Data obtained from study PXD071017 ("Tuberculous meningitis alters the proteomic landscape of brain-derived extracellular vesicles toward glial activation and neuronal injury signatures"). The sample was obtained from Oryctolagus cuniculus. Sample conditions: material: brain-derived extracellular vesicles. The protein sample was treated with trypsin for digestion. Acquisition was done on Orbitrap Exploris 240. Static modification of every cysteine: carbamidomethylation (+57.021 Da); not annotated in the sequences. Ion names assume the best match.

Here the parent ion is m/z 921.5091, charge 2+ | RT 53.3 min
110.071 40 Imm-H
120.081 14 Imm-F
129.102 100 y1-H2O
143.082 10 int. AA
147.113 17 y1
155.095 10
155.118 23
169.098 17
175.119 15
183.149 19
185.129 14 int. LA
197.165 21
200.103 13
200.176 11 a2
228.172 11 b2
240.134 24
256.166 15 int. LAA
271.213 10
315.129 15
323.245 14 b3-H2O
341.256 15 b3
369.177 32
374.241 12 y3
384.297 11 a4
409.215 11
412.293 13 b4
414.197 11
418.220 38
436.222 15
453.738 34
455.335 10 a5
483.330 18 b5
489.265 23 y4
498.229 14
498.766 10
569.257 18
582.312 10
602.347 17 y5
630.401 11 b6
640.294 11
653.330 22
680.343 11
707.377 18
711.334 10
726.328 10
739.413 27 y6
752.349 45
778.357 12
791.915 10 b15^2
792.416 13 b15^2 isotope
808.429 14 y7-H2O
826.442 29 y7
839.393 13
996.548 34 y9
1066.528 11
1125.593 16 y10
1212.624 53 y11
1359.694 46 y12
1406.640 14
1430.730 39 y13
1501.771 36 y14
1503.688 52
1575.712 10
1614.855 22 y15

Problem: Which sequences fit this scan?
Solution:
#1 KVLAAFSEGLSHLDNLK, confident
Apparently also in the isolation window: QADVPAAVTAAAATTPAAEEAAAQPPTETAESSQAEEK/4 at m/z 920.94, with b2 200.103, b3 315.129, b4 414.197, b7 653.330, y7 778.357, y14 1503.688